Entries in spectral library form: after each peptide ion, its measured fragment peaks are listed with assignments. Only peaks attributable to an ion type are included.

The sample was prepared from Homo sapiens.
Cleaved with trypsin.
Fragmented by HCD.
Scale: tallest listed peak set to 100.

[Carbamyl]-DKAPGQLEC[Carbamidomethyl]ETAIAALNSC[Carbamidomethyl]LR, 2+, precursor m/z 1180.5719
mz=1985.934 int=7 "y18-17"
mz=1905.906 int=13 "y17"
mz=1720.838 int=35 "y15"
mz=1703.810 int=3 "y15-17"
mz=1607.754 int=53 "y14"
mz=1589.742 int=9 "y14-18"
mz=1478.709 int=59 "y13"
mz=1461.696 int=4 "y13-17"
mz=1318.682 int=26 "y12"
mz=1189.636 int=45 "y11"
mz=1171.568 int=7 "precursor-18(2+)"
mz=1101.553 int=13 "y20(2+)"
mz=1088.589 int=36 "y10"
mz=1017.552 int=41 "y9"
mz=1002.489 int=57 "y18(2+) M+1"
mz=1001.990 int=42 "y18(2+)"
mz=993.480 int=15 "y18-17(2+)"
mz=992.976 int=8 "y18-18(2+)"
mz=904.467 int=100 "y8"
mz=833.430 int=49 "y7"
mz=762.395 int=32 "y6"
mz=745.371 int=2 "y6-17"
mz=649.309 int=34 "y5"
mz=632.286 int=6 "y5-17"
mz=535.266 int=18 "y4"
mz=525.267 int=25 "int. PGQLE"
mz=448.233 int=8 "y3"
mz=396.225 int=22 "int. PGQL"
mz=358.172 int=31 "b3"
mz=354.176 int=8 "int. APGQ"
mz=341.148 int=8 "b3-17"
mz=340.161 int=36 "b3-18"
mz=330.179 int=4 "a3"
mz=315.168 int=14 "int. LNS"
mz=297.156 int=18 "int. LNS-18"
mz=288.203 int=5 "y2"
mz=287.135 int=9 "b2"
mz=283.140 int=76 "int. PGQ"
mz=269.124 int=10 "b2-18"
mz=228.135 int=4 "int. LN"
mz=226.118 int=15 "int. APG"
mz=186.088 int=4 "int. GQ"
mz=175.119 int=24 "y1"
mz=169.097 int=3 "int. AP"
Estimated confidence: 99%

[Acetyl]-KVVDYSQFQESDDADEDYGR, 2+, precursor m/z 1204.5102
mz=2138.839 int=23 "y18"
mz=2039.782 int=39 "y17"
mz=2022.770 int=7 "y17-18 M+1"
mz=2021.765 int=4 "y17-18"
mz=1924.752 int=23 "y16"
mz=1761.678 int=59 "y15"
mz=1744.658 int=9 "y15-17"
mz=1743.680 int=5 "y15-18"
mz=1657.614 int=14 "y14-17"
mz=1546.588 int=64 "y13"
mz=1399.520 int=40 "y12"
mz=1382.496 int=24 "y12-17"
mz=1381.504 int=9 "y12-18"
mz=1271.458 int=49 "y11"
mz=1266.602 int=8 "b10"
mz=1142.418 int=61 "y10"
mz=1137.556 int=8 "b9"
mz=1119.555 int=5 "b9-18"
mz=1055.385 int=20 "y9"
mz=1009.498 int=8 "b8"
mz=991.485 int=3 "b8-18"
mz=940.359 int=29 "y8"
mz=862.430 int=10 "b7"
mz=844.420 int=6 "b7-18"
mz=825.336 int=41 "y7"
mz=754.298 int=19 "y6"
mz=734.377 int=10 "b6"
mz=647.340 int=20 "b5"
mz=639.272 int=37 "y5"
mz=629.330 int=3 "b5-18"
mz=621.264 int=5 "y5-18"
mz=619.347 int=11 "a5"
mz=510.230 int=22 "y4"
mz=484.276 int=42 "b4"
mz=466.265 int=5 "b4-18"
mz=465.199 int=5 "int. VDYS"
mz=395.203 int=56 "y3"
mz=369.249 int=37 "b3"
mz=341.254 int=12 "a3"
mz=314.172 int=4 "int. VVD"
mz=279.096 int=3 "int. DY"
mz=270.180 int=80 "b2"
mz=251.102 int=5 "int. YS"
mz=242.186 int=100 "a2"
mz=232.140 int=18 "y2"
mz=175.119 int=20 "y1"
mz=158.092 int=3 "y1-17"
mz=143.118 int=12 "a1"
Estimated confidence: 99%

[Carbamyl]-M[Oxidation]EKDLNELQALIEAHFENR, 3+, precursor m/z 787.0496
mz=1440.745 int=8 "y12"
mz=1327.665 int=34 "y11"
mz=1310.645 int=10 "y11-17"
mz=1199.607 int=58 "y10"
mz=1128.571 int=48 "y9"
mz=1015.488 int=88 "y8"
mz=956.468 int=6 "y16(2+)"
mz=919.374 int=12 "b7"
mz=902.407 int=100 "y7"
mz=884.397 int=8 "y7-18"
mz=773.363 int=65 "y6"
mz=720.879 int=8 "y12(2+)"
mz=702.325 int=48 "y5"
mz=664.839 int=5 "y11(2+) M+1"
mz=664.335 int=5 "y11(2+)"
mz=659.263 int=6 "b5-17"
mz=655.827 int=10 "y11-17(2+)"
mz=655.332 int=7 "y11-18(2+)"
mz=600.307 int=11 "y10(2+)"
mz=565.266 int=40 "y4"
mz=564.790 int=8 "y9(2+)"
mz=563.207 int=7 "b4"
mz=546.181 int=14 "b4-17"
mz=508.246 int=12 "y8(2+)"
mz=472.201 int=15 "int. DLNE"
mz=460.191 int=9 "b7(2+)"
mz=451.706 int=10 "y7(2+)"
mz=451.678 int=5 "b7-17(2+)"
mz=448.182 int=10 "b3"
mz=431.156 int=20 "b3-17"
mz=418.201 int=12 "y3"
mz=387.185 int=7 "y6(2+)"
mz=357.174 int=17 "int. LNE"
mz=351.667 int=17 "y5(2+)"
mz=343.158 int=7 "int. DLN"
mz=313.184 int=12 "int. LQA"
mz=289.160 int=25 "y2"
mz=244.091 int=23 "int. NE"
mz=243.132 int=7 "int. EL"
mz=242.148 int=18 "int. LQ"
mz=229.116 int=7 "int. DL"
mz=228.133 int=7 "int. LN"
mz=226.080 int=6 "int. NE-18"
mz=216.096 int=5 "int. NE-28"
mz=215.137 int=7 "int. EL-28"
mz=209.102 int=6 "int. AH"
mz=201.122 int=13 "int. DL-28"
mz=200.102 int=11 "int. QA"
mz=175.118 int=29 "y1"
mz=120.079 int=9 "Imm-F"
Estimated confidence: 95%

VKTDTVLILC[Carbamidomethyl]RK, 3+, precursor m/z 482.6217
mz=901.567 int=2 "y7"
mz=802.496 int=15 "y6"
mz=689.410 int=21 "y5"
mz=674.391 int=5 "y11(2+) M+1"
mz=673.893 int=4 "y11(2+)"
mz=644.361 int=4 "b6"
mz=626.351 int=2 "b6-18"
mz=609.844 int=8 "y10(2+)"
mz=576.330 int=25 "y4"
mz=545.292 int=2 "b5"
mz=527.279 int=2 "b5-18"
mz=463.243 int=8 "y3"
mz=401.752 int=2 "y6(2+)"
mz=345.209 int=5 "y5(2+)"
mz=318.128 int=5 "int. TDT"
mz=303.212 int=5 "y2"
mz=300.119 int=4 "int. TDT-18"
mz=228.169 int=2 "b2"
mz=147.113 int=12 "y1"
mz=130.086 int=10 "y1-17"
mz=129.102 int=100 "y1-18"
Estimated confidence: 99%

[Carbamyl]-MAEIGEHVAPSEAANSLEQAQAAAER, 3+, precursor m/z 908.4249
mz=1436.630 int=12 "b14"
mz=1365.601 int=25 "b13"
mz=1358.661 int=7 "y13"
mz=1294.567 int=10 "b12"
mz=1287.624 int=11 "y12"
mz=1173.577 int=24 "y11"
mz=1086.554 int=48 "y10"
mz=1039.977 int=12 "b20(2+)"
mz=981.446 int=100 "b9"
mz=973.468 int=84 "y9"
mz=910.405 int=10 "b8"
mz=871.917 int=7 "y17(2+)"
mz=844.429 int=70 "y8"
mz=823.398 int=6 "y16(2+)"
mz=819.365 int=35 "b16(2+)"
mz=810.359 int=27 "b16-18(2+)"
mz=716.368 int=56 "y7"
mz=645.333 int=44 "y6"
mz=628.305 int=8 "y6-17"
mz=570.249 int=9 "int. PSEAAN"
mz=517.273 int=42 "y5"
mz=488.217 int=7 "b4"
mz=487.239 int=7 "y9(2+)"
mz=446.237 int=36 "y4"
mz=385.171 int=12 "int. APSE"
mz=375.198 int=32 "y3"
mz=375.134 int=23 "b3"
mz=314.135 int=10 "int. PSE"
mz=304.161 int=9 "y2"
mz=296.125 int=7 "int. PSE-18"
mz=258.108 int=9 "int. EQ"
mz=175.119 int=35 "y1"
mz=175.053 int=10 "b1"
mz=169.097 int=5 "int. AP"
mz=104.053 int=24 "Imm-M"
mz=101.071 int=6 "Imm-Q"
Estimated confidence: 99%